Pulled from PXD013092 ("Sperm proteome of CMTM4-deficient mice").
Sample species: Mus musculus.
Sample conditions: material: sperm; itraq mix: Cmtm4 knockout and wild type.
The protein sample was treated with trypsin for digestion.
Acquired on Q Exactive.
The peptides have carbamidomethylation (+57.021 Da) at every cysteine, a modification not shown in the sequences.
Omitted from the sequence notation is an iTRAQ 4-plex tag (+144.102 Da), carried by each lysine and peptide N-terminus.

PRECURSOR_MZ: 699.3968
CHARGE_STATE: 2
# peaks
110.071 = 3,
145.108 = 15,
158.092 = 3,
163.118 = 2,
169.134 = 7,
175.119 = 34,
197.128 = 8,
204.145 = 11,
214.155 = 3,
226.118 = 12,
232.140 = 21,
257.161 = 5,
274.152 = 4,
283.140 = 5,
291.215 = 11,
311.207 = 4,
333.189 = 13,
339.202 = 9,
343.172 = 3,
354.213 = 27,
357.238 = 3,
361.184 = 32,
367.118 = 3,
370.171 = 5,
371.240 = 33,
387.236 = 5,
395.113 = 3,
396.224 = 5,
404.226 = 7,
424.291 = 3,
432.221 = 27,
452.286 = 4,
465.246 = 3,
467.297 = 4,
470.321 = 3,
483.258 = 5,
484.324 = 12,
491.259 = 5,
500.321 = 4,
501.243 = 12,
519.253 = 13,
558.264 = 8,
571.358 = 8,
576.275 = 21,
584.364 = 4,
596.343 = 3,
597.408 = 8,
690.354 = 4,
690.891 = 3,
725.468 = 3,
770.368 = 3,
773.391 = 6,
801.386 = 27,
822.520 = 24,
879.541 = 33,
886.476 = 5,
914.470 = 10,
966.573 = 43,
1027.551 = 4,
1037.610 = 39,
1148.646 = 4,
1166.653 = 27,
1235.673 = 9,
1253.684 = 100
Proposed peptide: SEASGPQLLPVR (near certain)
PTMs: only the fixed ones | Molecular formula: C58[13C]3H104N17[15N]O19 | Calculated monoisotopic mass: 1396.7796 Da | Explained intensity: 75% | Backbone bonds with an ion: 10 of 11 | From protein: NAD kinase 2, mitochondrial (Nadk2, Q8C5H8) | Location: 250-261 | Organism: Mus musculus | Measured neutral mass: 1396.779 Da | Order not shown by the fragments: P10-V11
Fragment matches:
145.11 → tag ion
158.09 → y1-NH3
169.13 → internal-PV-CO
175.12 → y1
197.13 → internal-PV
204.15 → a1
226.12 → internal-PQ
232.14 → b1
257.16 → y2-NH3
283.14 → internal-GPQ
333.19 → a2
339.20 → internal-PQL
343.17 → b2-H2O
354.21 → y3-NH3
361.18 → b2
370.17 → internal-SGPQ
371.24 → y3
396.22 → internal-GPQL
404.23 → a3
432.22 → b3
452.29 → internal-PQLL
467.30 → y4-NH3
484.32 → y4
491.26 → a4
501.24 → b4-H2O
519.25 → b4
558.26 → b5-H2O
576.28 → b5
597.41 → y5
725.47 → y6
773.39 → a7
801.39 → b7
822.52 → y7
879.54 → y8
886.48 → a8
914.47 → b8
966.57 → y9
1027.55 → b9
1037.61 → y10
1148.65 → y11-H2O
1166.65 → y11